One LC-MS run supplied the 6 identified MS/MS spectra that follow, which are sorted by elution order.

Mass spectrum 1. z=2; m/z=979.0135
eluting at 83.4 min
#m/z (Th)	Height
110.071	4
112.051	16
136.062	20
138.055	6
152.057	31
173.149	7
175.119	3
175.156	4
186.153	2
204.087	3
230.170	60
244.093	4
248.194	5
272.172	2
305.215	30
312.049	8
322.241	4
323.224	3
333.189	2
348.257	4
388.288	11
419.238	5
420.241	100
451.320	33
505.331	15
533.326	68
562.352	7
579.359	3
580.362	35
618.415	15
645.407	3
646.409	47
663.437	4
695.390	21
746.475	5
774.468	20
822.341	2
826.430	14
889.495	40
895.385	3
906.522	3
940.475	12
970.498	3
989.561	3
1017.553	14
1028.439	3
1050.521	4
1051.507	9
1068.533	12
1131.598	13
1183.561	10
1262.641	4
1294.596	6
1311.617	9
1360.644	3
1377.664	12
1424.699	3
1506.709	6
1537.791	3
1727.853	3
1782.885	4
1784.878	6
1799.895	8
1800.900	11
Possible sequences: {"[TMTpro]-DLIQDQNMDEK[TMTpro]": "99%"}
Annotated peaks:
m/z 244.09: QD internal
m/z 305.22: whole tag
m/z 420.24: b(1)
m/z 451.32: y(1)
m/z 505.33: a(2)
m/z 533.33: b(2)
m/z 562.35: y(2)-H2O
m/z 580.36: y(2)
m/z 618.42: a(3)
m/z 646.41: b(3)
m/z 695.39: y(3)
m/z 746.48: a(4)
m/z 774.47: b(4)
m/z 826.43: y(4)
m/z 889.50: b(5)
m/z 940.48: y(5)
m/z 970.50: precursor-NH3++
m/z 989.56: a(6)
m/z 1017.55: b(6)
m/z 1050.52: y(6)-H2O
m/z 1051.51: y(6)-NH3
m/z 1068.53: y(6)
m/z 1131.60: b(7)
m/z 1183.56: y(7)
m/z 1262.64: b(8)
m/z 1294.60: y(8)-NH3
m/z 1311.62: y(8)
m/z 1360.64: b(9)-NH3
m/z 1377.66: b(9)
m/z 1424.70: y(9)
m/z 1506.71: b(10)
m/z 1537.79: y(10)

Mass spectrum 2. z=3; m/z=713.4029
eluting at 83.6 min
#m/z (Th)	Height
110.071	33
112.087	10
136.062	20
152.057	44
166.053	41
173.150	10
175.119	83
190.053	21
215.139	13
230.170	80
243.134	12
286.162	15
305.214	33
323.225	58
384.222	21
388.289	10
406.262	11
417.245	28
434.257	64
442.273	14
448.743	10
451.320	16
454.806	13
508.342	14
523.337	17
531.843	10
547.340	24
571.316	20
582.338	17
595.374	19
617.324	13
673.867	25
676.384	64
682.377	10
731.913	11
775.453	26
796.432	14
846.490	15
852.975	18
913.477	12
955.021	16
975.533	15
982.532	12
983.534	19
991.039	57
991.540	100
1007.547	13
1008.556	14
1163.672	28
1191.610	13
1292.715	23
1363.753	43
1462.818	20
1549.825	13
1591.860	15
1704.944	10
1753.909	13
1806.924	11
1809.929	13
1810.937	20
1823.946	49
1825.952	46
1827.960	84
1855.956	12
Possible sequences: {"[TMTpro]-ELEVAEGGK[TMTpro]AELER": "99%"}
Annotated peaks:
m/z 112.09: immonium R-NH3
m/z 175.12: y(1)
m/z 305.21: whole tag
m/z 406.26: a(1)
m/z 417.25: y(3)
m/z 434.26: b(1)
m/z 547.34: b(2)
m/z 582.34: y(8)++
m/z 617.32: y(5)
m/z 673.87: y(10)-NH3++
m/z 676.38: b(3)
m/z 682.38: y(10)++
m/z 731.91: y(11)++
m/z 775.45: b(4)
m/z 796.43: y(12)++
m/z 846.49: b(5)
m/z 852.98: y(13)++
m/z 975.53: b(6)
m/z 1163.67: y(8)
m/z 1292.72: y(9)
m/z 1363.75: y(10)
m/z 1462.82: y(11)
m/z 1591.86: y(12)
m/z 1704.94: y(13)

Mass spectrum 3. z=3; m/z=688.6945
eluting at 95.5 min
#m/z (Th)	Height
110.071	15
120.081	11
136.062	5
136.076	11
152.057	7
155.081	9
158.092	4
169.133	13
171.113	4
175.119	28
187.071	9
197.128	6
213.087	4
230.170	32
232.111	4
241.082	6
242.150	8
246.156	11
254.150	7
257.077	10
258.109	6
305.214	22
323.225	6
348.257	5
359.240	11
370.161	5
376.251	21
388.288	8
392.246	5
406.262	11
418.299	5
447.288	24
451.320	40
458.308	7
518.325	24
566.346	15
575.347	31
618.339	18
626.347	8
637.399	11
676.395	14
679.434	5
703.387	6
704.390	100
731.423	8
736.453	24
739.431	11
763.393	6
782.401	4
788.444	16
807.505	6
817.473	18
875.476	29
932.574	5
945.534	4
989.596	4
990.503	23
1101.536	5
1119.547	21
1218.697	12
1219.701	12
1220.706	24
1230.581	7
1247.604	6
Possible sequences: {"[TMTpro]-AAAGELQEDSGLC[Carbamidomethyl]VLAR": "99%"}
Annotated peaks:
m/z 158.09: y(1)-NH3
m/z 171.11: GL internal
m/z 175.12: y(1)
m/z 187.07: GE internal
m/z 242.15: LQ internal
m/z 246.16: y(2)
m/z 258.11: QE internal
m/z 305.21: whole tag
m/z 348.26: a(1)
m/z 359.24: y(3)
m/z 376.25: b(1)
m/z 447.29: b(2)
m/z 458.31: y(4)
m/z 518.33: b(3)
m/z 575.35: b(4)
m/z 618.34: y(5)
m/z 676.40: a(5)
m/z 704.39: b(5)
m/z 731.42: y(6)
m/z 788.44: y(7)
m/z 817.47: b(6)
m/z 875.48: y(8)
m/z 945.53: b(7)
m/z 990.50: y(9)
m/z 1101.54: y(10)-H2O
m/z 1119.55: y(10)
m/z 1230.58: y(11)-NH3
m/z 1247.60: y(11)

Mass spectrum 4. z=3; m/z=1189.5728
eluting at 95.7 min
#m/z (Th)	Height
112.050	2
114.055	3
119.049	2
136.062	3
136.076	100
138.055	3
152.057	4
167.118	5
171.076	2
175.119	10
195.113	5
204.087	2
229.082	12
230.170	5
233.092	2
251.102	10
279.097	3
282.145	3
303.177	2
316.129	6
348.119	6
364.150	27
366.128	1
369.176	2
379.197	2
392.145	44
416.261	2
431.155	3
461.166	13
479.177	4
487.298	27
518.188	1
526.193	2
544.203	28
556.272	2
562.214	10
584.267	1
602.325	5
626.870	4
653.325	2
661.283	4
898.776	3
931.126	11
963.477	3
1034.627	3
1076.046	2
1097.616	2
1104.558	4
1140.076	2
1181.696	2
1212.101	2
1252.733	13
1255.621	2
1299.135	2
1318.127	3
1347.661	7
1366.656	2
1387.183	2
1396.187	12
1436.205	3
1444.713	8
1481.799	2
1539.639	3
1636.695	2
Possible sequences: {"[Acetyl]-ADYSTVPPPSSGSAGGGGGGGGGGGVNDAFK[TMTpro]DALQR": "99%"}
Annotated peaks:
m/z 114.06: b(1)
m/z 136.08: immonium Y
m/z 167.12: PP-CO internal
m/z 175.12: y(1)
m/z 195.11: PP internal
m/z 229.08: b(2)
m/z 233.09: YS-H2O internal
m/z 251.10: YS internal
m/z 279.10: DY internal
m/z 282.15: PPS internal
m/z 303.18: y(2)
m/z 348.12: DYS-H2O internal
m/z 364.15: a(3)
m/z 366.13: DYS internal
m/z 369.18: PPSS internal
m/z 379.20: PPPS internal
m/z 392.15: b(3)
m/z 416.26: y(3)
m/z 461.17: b(4)-H2O
m/z 479.18: b(4)
m/z 487.30: y(4)
m/z 562.21: b(5)-H2O
m/z 602.33: y(5)
m/z 626.87: y(8)++
m/z 661.28: b(6)-H2O
m/z 1034.63: y(6)
m/z 1076.05: y(21)++
m/z 1104.56: y(22)++
m/z 1140.08: y(23)++
m/z 1181.70: y(7)
m/z 1212.10: y(25)++
m/z 1252.73: y(8)
m/z 1255.62: y(26)++
m/z 1299.14: y(27)++
m/z 1347.66: y(28)++
m/z 1387.18: y(29)-H2O++
m/z 1396.19: y(29)++
m/z 1436.21: y(30)-NH3++
m/z 1444.71: y(30)++
m/z 1481.80: y(10)

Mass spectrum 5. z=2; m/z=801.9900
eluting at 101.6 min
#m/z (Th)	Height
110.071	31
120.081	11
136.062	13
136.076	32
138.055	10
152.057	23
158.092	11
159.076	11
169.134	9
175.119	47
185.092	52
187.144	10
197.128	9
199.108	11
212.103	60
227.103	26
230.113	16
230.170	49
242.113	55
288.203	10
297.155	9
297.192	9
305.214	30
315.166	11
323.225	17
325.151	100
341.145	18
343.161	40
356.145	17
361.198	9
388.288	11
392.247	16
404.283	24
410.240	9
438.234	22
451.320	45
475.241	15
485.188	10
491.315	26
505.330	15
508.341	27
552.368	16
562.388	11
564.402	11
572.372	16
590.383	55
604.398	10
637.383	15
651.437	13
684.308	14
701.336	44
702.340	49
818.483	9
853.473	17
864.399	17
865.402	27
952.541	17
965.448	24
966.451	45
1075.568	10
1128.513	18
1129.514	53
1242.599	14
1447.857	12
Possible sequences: {"[TMTpro]-SLFSNVVTK[TMTpro]": "90%"}
Annotated peaks:
m/z 120.08: immonium F
m/z 305.21: whole tag
m/z 392.25: b(1)
m/z 451.32: y(1)
m/z 505.33: b(2)
m/z 552.37: y(2)
m/z 651.44: y(3)
m/z 853.47: b(5)
m/z 952.54: b(6)

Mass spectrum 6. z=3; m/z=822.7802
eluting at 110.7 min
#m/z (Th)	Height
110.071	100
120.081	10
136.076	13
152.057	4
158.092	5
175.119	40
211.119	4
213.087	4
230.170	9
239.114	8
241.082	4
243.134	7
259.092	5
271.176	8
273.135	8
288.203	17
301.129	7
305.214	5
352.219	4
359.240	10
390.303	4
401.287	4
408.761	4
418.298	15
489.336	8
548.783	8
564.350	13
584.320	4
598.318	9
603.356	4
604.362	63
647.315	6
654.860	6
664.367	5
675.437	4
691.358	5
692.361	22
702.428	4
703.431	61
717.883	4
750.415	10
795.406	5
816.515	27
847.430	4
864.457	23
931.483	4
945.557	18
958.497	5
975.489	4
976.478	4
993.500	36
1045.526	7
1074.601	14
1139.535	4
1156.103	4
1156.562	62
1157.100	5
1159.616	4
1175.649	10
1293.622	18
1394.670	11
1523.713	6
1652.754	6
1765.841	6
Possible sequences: {"[TMTpro]-RFEEETVLLNSQLEDAIR": "90%"}
Annotated peaks:
m/z 120.08: immonium F
m/z 158.09: y(1)-NH3
m/z 175.12: y(1)
m/z 271.18: y(2)-NH3
m/z 288.20: y(2)
m/z 305.21: whole tag
m/z 359.24: y(3)
m/z 548.78: b(6)++
m/z 598.32: b(7)++
m/z 654.86: b(8)++
m/z 931.48: y(8)
m/z 1045.53: y(9)
Another precursor seems to contribute: [TMTpro]-LADVLEETHYENGEYIIR [z=3] - y(3) 401.29, b(2) 489.34, y(4) 564.35, b(3) 604.36, b(4) 703.43, y(6) 750.42, b(5) 816.52, y(7) 864.46, b(6) 945.56, y(8) 993.50, b(7) 1074.60, y(9) 1156.56, b(8) 1175.65, y(10) 1293.62, y(11) 1394.67, y(12) 1523.71, y(13) 1652.75, y(14) 1765.84

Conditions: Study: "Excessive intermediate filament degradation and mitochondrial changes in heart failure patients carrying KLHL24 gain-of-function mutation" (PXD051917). This one is from Homo sapiens. Protease: trypsin. The measurements used Orbitrap Exploris 480 as the mass spectrometer and HCD for fragmentation.